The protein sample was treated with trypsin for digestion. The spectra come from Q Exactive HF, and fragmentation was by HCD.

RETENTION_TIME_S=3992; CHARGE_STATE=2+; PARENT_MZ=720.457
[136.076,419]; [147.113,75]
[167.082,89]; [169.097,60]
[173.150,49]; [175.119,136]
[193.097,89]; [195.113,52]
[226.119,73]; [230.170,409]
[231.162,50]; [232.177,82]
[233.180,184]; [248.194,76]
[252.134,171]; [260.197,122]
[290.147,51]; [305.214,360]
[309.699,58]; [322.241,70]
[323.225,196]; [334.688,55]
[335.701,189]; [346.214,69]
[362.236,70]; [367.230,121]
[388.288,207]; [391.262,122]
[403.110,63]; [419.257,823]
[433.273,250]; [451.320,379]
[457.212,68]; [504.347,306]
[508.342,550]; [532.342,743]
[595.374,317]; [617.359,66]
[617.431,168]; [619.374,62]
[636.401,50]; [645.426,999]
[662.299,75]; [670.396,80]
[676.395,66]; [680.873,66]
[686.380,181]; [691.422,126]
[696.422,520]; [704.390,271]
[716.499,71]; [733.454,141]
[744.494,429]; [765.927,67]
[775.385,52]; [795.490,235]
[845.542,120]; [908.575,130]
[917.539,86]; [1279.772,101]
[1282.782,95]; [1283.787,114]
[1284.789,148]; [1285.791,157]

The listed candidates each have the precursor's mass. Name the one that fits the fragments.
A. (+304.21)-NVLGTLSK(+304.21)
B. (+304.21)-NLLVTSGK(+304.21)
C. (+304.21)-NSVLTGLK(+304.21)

Answer B: (+304.21)-NLLVTSGK(+304.21). Matched b and y ions: 2 for A, 11 for B and 2 for C.

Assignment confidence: very strong, 99%
Peak annotations: b3 (645.426), b1 (419.257), b2 (532.342), y2 (508.342), y4 (696.422), b4 (744.494), y1 (451.320), tag ion (305.214), y3 (595.374), a2 (504.347), y5 (795.490), a3 (617.431), y6 (908.575), a1 (391.262), b5 (845.542), a4 (716.499)